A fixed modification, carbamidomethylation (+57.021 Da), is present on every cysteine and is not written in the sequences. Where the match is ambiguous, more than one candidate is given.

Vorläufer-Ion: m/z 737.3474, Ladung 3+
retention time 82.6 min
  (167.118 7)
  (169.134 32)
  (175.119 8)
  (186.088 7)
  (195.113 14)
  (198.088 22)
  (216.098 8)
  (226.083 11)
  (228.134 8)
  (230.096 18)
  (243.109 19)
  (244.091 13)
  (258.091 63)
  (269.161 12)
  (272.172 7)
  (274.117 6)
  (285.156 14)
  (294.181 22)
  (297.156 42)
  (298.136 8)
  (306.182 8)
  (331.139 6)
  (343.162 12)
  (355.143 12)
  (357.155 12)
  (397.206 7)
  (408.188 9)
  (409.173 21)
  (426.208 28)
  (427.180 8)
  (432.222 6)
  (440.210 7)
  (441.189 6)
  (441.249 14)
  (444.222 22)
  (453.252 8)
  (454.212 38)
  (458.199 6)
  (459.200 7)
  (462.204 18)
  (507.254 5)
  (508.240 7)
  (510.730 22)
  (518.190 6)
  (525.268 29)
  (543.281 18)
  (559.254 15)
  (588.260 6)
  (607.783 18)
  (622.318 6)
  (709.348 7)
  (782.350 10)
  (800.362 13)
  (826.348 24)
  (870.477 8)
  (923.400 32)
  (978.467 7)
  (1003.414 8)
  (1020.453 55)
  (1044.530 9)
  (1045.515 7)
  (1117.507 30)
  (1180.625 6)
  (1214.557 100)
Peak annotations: 167.118 internal PP-CO, 175.119 y1, 195.113 internal PP, 216.098 a2, 226.083 b2-H2O, 230.096 internal PC-CO, 244.091 b2, 258.091 internal PC, 272.172 y2, 294.181 internal PVP, 343.162 b3, 355.143 internal PCP, 427.180 b4-NH3, 454.212 internal VPCP, 462.204 y7²⁺, 510.730 y8²⁺, 525.268 b5-H2O, 543.281 b5, 559.254 y9²⁺, 607.783 y10²⁺, 622.318 b6-H2O, 782.350 b7-H2O, 800.362 b7, 826.348 y6, 923.400 y7, 978.467 b9-H2O, 1020.453 y8, 1117.507 y9, 1214.557 y10
Potential peptides:
* QDVTVPCPVPPPPPCCHPR (0.99)
Theoretical neutral mass: 2209.0231 Da
Precursor error: -1.2 ppm
Cleavages seen: 11 of 18
Observed mass: 2209.020 Da

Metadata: The sample derives from Homo sapiens. Conditions of this sample: material: colon mucosa biopsy (sigmoid); clinical group: ulcerative colitis (non-inflamed tissue); method: nanoLC C18, Q Exactive Plus, positive DDA, label-free. Dissociation method: HCD.